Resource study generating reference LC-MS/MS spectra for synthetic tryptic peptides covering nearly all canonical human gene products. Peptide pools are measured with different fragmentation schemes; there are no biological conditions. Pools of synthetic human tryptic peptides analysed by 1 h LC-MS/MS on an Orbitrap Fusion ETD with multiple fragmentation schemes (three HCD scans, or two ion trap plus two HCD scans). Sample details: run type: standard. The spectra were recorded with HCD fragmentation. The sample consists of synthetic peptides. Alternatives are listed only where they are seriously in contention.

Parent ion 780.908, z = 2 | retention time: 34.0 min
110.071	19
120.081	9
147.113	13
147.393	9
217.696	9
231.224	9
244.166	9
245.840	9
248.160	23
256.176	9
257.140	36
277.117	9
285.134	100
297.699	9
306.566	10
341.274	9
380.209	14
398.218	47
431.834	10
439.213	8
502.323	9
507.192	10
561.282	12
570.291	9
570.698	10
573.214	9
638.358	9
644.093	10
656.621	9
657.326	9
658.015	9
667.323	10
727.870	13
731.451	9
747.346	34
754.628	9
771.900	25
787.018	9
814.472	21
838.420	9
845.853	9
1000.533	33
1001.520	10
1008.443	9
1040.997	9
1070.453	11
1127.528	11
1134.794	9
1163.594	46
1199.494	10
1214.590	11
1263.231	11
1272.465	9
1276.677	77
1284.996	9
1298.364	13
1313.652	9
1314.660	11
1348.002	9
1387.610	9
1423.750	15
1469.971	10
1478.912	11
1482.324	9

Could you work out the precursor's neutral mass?
Evaluating 2 × (m/z − 1.00728) gives 1559.801 Da.

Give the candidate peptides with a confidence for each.
#1 HFIYGEPQELVTK, 0.99

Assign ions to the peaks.
H immonium = 110.071, F immonium = 120.081, y1 = 147.113, y2 = 248.160, a2 = 257.140, b2 = 285.134, b3-H2O = 380.209, b3 = 398.218, b4 = 561.282, b11(2+) = 657.326, b6 = 747.346, precursor-H2O(2+) = 771.900, y7 = 814.472, y9 = 1000.533, y10 = 1163.594, b10 = 1214.590, y11 = 1276.677, b11 = 1313.652, b11 isotope = 1314.660, y12 = 1423.750

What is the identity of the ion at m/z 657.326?
The peak at m/z 657.326 comes from b11(2+), that is, the first 11 residues (HFIYGEPQELV), charge 2+.

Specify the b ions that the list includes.
b2, b3, b4, b6, b10 and b11.

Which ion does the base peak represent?
Ion: b2. m/z: 285.134. Corresponds to the first 2 residues (HF), charge 1+.